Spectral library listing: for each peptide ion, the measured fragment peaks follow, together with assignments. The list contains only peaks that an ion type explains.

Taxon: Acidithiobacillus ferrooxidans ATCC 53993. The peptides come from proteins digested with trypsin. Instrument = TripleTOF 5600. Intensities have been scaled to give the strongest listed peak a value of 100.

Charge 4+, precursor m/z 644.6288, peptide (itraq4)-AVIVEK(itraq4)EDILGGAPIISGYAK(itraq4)
136.08 29 Imm-Y
188.15 9 a1
211.14 8 PI internal
216.15 25 b1
287.22 12 a2
291.22 66 y1
308.12 8 SGY internal
315.21 45 b2
362.25 65 y2
400.30 8 a3
402.24 9 EK(itraq4) internal
428.30 38 b3
517.27 10 K(itraq4)ED internal
525.31 28 y3
527.36 15 b4
529.32 8 b7²⁺
580.32 11 y11-H2O²⁺
582.33 49 y4
586.83 100 b8²⁺
630.35 8 VEK(itraq4)E internal
656.40 11 b5
669.36 73 y5
699.92 13 b10²⁺
728.43 12 b11²⁺
756.93 35 b12²⁺
782.45 24 y6
792.45 18 b13²⁺
928.58 11 b6
1172.66 19 b8
1285.75 10 b9
Match probability: 0.99

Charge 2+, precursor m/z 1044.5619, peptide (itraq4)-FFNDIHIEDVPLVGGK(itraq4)
291.21 20 y1
405.26 43 y3
504.33 32 y4
638.30 9 b9²⁺
668.31 100 b4
714.46 76 y6
781.40 43 b5
813.52 23 y7
890.44 17 b15-H2O²⁺
899.47 9 b15²⁺
918.45 31 b6
928.55 12 y8
1031.52 17 b7
1057.58 19 y9
1160.57 14 b8
1275.62 10 b9
1307.74 32 y11
1374.68 19 b10
Match probability: 0.99

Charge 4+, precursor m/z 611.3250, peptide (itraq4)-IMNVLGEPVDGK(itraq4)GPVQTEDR
169.13 11 PV-CO internal
175.12 12 y1
197.13 3 PV internal
230.20 8 a1
258.20 14 b1
290.15 10 y2
312.15 4 PVD internal
330.23 7 GK(itraq4) internal
389.23 10 b2
445.25 6 DGK(itraq4) internal
475.28 16 a3
502.27 8 DGK(itraq4)G internal
503.27 100 b3
520.23 10 y4
544.32 4 VDGK(itraq4) internal
602.34 65 b4
631.27 6 y5-NH3
648.29 9 y5
698.40 9 b5-NH3
715.43 11 b5
747.36 5 y6
827.42 3 y14-NH3²⁺
844.41 14 y7
884.42 6 y8-NH3
901.43 37 y8
912.47 3 y16-NH3²⁺
1173.64 3 y9
1230.65 5 y10
1345.67 24 y11
1444.73 9 y12
1541.79 34 y13
1727.85 7 y15
Match probability: 0.99

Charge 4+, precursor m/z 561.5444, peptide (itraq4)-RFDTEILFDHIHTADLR
120.08 21 Imm-F
175.12 25 y1
223.15 9 HI-CO internal
239.12 8 HT internal
251.15 9 HI internal
253.09 18 DH internal
271.18 15 y2-NH3
282.16 30 b3²⁺
288.20 100 y2
400.16 24 FDH internal
513.25 14 LFDH internal
546.28 25 b3-NH3
563.31 35 b3
575.31 30 y5
647.33 11 b4-NH3
664.35 12 b4
712.37 49 y6
765.40 55 a5
776.37 18 b5-NH3
793.39 24 b5
878.49 16 a6
906.48 27 b6
991.57 16 a7
1019.56 14 b7
1281.65 40 b9
Match probability: 0.99